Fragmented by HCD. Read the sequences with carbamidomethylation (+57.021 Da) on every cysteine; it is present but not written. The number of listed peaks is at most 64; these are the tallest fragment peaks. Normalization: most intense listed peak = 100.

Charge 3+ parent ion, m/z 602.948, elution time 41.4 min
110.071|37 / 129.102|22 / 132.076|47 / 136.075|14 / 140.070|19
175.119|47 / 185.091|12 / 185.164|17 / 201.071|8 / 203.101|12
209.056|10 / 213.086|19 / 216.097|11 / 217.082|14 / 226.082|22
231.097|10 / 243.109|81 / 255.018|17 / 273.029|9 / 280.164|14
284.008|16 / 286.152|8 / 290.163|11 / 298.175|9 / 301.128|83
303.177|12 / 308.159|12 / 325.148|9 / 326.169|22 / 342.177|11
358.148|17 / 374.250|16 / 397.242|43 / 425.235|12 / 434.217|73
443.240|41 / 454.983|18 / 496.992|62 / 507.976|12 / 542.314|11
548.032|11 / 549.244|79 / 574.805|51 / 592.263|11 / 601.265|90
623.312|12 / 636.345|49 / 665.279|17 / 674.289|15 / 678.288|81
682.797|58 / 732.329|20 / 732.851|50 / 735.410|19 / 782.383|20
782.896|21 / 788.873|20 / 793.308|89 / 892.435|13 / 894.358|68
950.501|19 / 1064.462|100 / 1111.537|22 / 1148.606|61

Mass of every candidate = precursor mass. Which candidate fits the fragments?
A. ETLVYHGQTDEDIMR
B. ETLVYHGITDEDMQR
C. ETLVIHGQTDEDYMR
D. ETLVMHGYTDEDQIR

Option B.

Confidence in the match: very high
Marked peaks: y1 (175.119) | y2 (303.177) | y3 (434.217) | y4 (549.244) | y5 (678.288) | y6 (793.308) | y7 (894.358) | y9 (1064.462) | y10++ (601.265) | y11++ (682.797) | y12++ (732.329) | y13++ (788.873) | b2 (231.097) | y2-NH3 (286.152) | y10-H2O++ (592.263) | y11-NH3++ (674.289) | b2-H2O (213.086) | b3-H2O (326.169) | b4-H2O (425.235) | b7-H2O (782.383) | b10-H2O (1111.537) | a2 (203.101) | TD internal (217.082) | YH internal (301.128) | YHG internal (358.148) | Imm-H (110.071) | Imm-Y (136.075)